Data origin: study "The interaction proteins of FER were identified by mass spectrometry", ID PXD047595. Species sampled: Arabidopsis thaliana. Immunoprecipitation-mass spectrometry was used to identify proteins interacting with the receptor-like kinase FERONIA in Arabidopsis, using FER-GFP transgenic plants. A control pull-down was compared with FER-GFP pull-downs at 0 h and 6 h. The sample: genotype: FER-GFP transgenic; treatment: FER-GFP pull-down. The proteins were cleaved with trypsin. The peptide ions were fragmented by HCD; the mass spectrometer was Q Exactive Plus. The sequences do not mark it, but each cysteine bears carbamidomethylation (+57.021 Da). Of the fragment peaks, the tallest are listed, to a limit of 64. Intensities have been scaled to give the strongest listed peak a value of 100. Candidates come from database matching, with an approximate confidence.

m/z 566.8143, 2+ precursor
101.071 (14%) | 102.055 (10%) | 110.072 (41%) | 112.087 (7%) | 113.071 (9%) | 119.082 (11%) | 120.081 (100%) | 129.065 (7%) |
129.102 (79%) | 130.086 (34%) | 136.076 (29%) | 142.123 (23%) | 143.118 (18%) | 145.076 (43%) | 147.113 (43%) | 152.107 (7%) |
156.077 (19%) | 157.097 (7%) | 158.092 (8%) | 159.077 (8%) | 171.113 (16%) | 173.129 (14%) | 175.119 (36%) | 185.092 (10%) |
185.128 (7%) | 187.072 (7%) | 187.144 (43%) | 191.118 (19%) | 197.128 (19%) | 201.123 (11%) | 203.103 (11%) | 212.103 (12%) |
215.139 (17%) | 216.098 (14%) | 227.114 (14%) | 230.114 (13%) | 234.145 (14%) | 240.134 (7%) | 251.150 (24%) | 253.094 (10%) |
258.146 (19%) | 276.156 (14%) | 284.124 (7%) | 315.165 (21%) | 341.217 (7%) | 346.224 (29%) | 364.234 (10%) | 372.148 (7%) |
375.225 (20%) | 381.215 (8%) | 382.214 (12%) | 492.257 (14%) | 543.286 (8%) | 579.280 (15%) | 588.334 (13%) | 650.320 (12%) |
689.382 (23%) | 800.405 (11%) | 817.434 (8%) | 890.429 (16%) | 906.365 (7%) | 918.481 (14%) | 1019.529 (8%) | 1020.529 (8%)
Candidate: ITTQTNVVEK
Confidence: 99%
Modified residues: none
Elemental formula: C48H85N13O18
Calculated mass: 1131.6136 Da
Precursor error: +0.4 ppm
Fragment annotation: 129.102 y1-18; 187.144 a2; 147.113 y1; 130.086 y1-17; 689.382 y6; 315.165 internal TNV; 375.225 y3; 197.128 b2-18; 258.146 y2-18; 215.139 b2; 276.156 y2; 918.481 y8; 101.071 Imm-Q; 588.334 y5; 800.405 y7-17; 102.055 Imm-E; 1020.529 y9 M+1; 1019.529 y9; 817.434 y7